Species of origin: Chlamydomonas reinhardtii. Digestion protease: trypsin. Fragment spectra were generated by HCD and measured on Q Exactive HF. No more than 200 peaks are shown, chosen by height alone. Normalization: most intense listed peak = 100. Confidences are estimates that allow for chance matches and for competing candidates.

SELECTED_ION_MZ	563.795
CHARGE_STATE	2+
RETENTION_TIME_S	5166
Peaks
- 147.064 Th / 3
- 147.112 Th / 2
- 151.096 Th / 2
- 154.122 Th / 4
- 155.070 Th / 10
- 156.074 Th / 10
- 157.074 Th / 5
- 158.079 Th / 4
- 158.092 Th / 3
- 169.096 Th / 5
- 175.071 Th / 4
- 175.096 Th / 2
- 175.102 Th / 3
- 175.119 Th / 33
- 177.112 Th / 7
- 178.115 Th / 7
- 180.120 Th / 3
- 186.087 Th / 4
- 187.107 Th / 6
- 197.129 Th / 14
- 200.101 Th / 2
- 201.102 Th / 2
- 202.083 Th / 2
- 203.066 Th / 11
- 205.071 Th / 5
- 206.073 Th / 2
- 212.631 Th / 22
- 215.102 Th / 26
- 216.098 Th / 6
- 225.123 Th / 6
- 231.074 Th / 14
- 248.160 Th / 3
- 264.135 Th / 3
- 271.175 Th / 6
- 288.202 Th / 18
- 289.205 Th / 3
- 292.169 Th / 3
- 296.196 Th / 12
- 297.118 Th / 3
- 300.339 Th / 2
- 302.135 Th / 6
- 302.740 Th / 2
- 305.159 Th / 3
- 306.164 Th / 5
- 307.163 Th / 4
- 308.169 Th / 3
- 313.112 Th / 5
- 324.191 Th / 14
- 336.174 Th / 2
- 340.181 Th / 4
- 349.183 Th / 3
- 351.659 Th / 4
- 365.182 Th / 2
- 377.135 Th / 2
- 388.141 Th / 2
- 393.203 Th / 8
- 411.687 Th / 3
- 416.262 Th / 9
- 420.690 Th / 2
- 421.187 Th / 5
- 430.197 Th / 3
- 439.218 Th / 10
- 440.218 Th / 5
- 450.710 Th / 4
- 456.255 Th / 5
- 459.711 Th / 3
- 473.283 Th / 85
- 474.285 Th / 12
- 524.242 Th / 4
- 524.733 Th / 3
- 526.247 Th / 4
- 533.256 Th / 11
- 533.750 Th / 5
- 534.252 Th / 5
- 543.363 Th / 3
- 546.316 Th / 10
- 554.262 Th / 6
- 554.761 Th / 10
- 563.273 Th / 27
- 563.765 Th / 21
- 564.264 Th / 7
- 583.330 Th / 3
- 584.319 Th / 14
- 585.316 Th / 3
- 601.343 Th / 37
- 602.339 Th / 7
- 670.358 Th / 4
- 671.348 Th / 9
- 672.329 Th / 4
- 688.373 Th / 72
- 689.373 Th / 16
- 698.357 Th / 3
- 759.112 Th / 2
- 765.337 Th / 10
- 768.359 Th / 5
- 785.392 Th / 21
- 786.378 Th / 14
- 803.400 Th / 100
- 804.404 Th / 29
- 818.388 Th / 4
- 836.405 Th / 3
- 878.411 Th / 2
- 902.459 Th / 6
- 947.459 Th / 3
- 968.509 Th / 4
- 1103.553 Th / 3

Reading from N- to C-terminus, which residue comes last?
Arginine, written R.

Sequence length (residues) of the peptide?
Peptide length = 10 residues.

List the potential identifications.
* [-17.0265]-QLVDSQGQLR, firm

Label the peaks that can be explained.
158.09 y1-NH3 | 175.07 int(DS-CO) | 175.12 y1 | 186.09 int(QG) | 187.11 int(VD-CO) | 197.13 a2 | 203.07 int(DS) | 215.10 int(VD) | 216.10 int(SQ) | 225.12 b2 | 271.18 y2-NH3 | 288.20 y2 | 289.21 y2 iso1 | 296.20 a3 | 302.14 int(VDS) | 307.16 b3-NH3 | 324.19 b3 | 336.17 y6-NH3++ | 393.20 y7-H2O++ | 416.26 y3 | 439.22 b4 | 440.22 b4 iso1 | 456.26 y4-NH3 | 473.28 y4 | 474.29 y4 iso1 | 526.25 b5 | 584.32 y5-NH3 | 601.34 y5 | 670.36 y6-H2O | 671.35 y6-NH3 | 688.37 y6 | 689.37 y6 iso1 | 785.39 y7-H2O | 786.38 y7-NH3 | 803.40 y7 | 804.40 y7 iso1 | 902.46 y8

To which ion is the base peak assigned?
Ion: y7. m/z: 803.400. Corresponds to the last 7 residues (DSQGQLR), charge 1+.